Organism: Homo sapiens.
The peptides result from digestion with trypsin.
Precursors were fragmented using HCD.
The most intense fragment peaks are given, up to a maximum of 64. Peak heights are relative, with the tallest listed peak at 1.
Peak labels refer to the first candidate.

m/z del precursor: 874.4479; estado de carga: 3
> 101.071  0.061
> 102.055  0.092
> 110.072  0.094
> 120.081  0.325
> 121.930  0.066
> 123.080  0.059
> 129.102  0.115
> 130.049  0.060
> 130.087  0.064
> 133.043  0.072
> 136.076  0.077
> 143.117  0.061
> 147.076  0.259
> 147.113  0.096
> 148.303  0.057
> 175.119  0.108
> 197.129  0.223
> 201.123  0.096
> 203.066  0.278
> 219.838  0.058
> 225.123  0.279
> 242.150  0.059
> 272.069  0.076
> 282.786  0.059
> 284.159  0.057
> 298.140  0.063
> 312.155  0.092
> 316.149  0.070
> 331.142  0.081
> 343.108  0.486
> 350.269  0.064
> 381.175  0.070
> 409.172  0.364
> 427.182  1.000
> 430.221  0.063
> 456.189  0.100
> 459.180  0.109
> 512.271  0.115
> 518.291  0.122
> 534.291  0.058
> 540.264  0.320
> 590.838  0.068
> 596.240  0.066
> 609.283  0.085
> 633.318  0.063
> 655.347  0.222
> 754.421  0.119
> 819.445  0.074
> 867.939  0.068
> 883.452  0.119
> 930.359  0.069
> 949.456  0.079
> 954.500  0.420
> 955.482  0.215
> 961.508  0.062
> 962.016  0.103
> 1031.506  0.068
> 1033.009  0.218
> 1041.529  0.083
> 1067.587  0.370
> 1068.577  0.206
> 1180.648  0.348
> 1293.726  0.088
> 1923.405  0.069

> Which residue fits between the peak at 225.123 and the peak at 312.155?
For a gap of 87.032, the match is serine (S), with residue mass 87.032.

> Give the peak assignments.
101.071 Q immonium, 102.055 E immonium, 110.072 H immonium, 129.102 y1-H2O, 130.087 y1-NH3, 133.043 C(cam) immonium, 147.113 y1, 197.129 a2, 201.123 int(LS), 203.066 int(SD), 225.123 b2, 242.150 int(QI), 284.159 a3, 298.140 int(LSD-H2O), 312.155 b3, 316.149 int(LSD), 331.142 int(LC(cam)G), 409.172 b4-H2O, 427.182 b4, 459.180 int(NSEQ), 512.271 a5, 518.291 y5, 534.291 y10++, 540.264 b5, 590.838 y11++, 655.347 y6, 754.421 y7, 819.445 y15++, 883.452 y8, 954.500 y9, 961.508 y18++, 962.016 y18++ iso1, 1033.009 y19-NH3++, 1041.529 y19++, 1067.587 y10

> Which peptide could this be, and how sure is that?
(pyro)-QLSDLC(cam)GLNSEQILLAEVHGSNIK
Confidence: firm, 99%

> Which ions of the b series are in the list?
b2, b3, b4 and b5.